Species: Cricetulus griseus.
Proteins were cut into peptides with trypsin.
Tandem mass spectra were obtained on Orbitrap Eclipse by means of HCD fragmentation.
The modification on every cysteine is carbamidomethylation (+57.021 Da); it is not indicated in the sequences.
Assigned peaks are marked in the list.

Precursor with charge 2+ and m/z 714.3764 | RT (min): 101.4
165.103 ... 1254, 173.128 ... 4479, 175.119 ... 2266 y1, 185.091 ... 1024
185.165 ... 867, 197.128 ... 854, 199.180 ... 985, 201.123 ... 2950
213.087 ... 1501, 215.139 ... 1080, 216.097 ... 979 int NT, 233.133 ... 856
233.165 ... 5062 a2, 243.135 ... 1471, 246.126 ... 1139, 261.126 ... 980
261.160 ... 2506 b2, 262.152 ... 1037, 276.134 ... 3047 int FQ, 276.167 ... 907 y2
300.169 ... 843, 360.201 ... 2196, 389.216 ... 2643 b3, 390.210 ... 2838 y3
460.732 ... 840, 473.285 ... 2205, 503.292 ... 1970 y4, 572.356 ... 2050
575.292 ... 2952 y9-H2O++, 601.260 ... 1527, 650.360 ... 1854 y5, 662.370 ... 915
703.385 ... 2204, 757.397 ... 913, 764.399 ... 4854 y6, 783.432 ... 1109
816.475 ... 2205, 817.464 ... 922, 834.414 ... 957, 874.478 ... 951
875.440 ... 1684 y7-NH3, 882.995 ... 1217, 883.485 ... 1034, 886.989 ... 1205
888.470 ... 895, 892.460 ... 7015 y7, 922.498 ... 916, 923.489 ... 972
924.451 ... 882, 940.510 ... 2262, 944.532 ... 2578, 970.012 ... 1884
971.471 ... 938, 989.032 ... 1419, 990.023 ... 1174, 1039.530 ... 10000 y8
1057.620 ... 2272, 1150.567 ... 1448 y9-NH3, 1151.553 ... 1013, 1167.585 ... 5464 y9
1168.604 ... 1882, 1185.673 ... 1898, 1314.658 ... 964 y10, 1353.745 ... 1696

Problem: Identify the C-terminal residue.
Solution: Arginine, R.

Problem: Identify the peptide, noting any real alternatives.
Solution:
* IFQFQNFINTR	very strong, 99%

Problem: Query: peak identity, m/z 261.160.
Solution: Peak at m/z 261.160, assigned b2: the first 2 residues (IF), charge 1+.

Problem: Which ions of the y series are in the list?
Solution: y1, y2, y3, y4, y5, y6, y7, y8, y9 and y10.